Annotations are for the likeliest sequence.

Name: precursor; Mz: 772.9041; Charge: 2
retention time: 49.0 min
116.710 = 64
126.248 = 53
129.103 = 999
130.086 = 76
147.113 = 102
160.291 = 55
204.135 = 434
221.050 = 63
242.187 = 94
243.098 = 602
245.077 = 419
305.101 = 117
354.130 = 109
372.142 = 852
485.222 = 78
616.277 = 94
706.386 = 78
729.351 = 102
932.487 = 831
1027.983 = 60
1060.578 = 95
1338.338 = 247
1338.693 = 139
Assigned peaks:
y1-H2O: 129.103
b3: 372.142
y8: 932.487
b2: 243.098
y2: 204.135
internal-DE: 245.077
b3-H2O: 354.130
y1: 147.113
y9: 1060.578
internal-PEFQN: 616.277
internal-LK: 242.187
b4: 485.222
y6: 706.386
y1-NH3: 130.086
Putative peptide: (+27.99)-VDELKPEFQNIGK
Match probability: 85%
Competing matches: anything else 15%
Chemical formula: C69H109N17O23; Mass error: +3.5 ppm; Matched intensity: 84%; Cleavages seen: 7 of 12; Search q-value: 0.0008; Protein: Guanine nucleotide-binding protein subunit beta-like protein (SMACR_07639, A0A8S9A073); Residues: 267-279; Precursor neutral mass: 1543.794 Da; Order not shown by the fragments: V1-D2, P6-E7, F8-I11

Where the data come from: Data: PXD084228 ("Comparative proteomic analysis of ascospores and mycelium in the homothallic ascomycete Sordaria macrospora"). Organism of origin: Sordaria macrospora. Recorded for this sample: genotype: wild type; medium: SWG medium. Protease for the digest: trypsin. The peptide ions were fragmented by HCD; the mass spectrometer was Q Exactive HF.